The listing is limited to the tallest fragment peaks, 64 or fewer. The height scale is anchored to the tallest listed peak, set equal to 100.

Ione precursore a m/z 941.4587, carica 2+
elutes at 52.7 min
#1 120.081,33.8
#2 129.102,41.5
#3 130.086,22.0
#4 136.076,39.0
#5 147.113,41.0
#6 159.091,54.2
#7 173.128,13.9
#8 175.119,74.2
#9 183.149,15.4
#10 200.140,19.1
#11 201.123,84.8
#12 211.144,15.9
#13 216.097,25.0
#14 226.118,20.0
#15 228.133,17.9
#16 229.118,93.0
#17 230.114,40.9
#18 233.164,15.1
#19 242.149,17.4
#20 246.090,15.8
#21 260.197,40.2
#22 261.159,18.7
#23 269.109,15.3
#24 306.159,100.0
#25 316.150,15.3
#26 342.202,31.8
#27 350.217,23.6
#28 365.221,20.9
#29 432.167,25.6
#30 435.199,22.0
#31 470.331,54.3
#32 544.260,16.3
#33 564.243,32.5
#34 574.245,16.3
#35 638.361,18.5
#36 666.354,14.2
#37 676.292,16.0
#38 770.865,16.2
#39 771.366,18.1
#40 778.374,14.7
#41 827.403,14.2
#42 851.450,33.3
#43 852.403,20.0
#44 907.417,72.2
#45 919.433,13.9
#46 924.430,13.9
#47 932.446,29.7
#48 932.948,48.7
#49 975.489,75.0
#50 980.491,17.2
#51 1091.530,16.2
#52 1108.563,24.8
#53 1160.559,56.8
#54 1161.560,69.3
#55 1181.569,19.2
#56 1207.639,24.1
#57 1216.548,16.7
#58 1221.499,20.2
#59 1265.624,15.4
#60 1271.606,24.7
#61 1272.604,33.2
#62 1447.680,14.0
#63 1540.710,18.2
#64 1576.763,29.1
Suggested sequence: unassigned

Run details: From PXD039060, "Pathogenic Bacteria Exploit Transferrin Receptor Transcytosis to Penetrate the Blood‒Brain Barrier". The sample analysed here came from Homo sapiens. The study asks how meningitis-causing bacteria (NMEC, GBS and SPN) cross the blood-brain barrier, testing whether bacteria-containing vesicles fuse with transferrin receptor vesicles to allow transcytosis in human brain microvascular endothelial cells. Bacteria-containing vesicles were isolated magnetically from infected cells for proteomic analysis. Sample conditions: strain: HBMEC (human brain microvascular endothelial cells). Proteolysis: trypsin. Note that the data were acquired on Q Exactive HF with HCD fragmentation.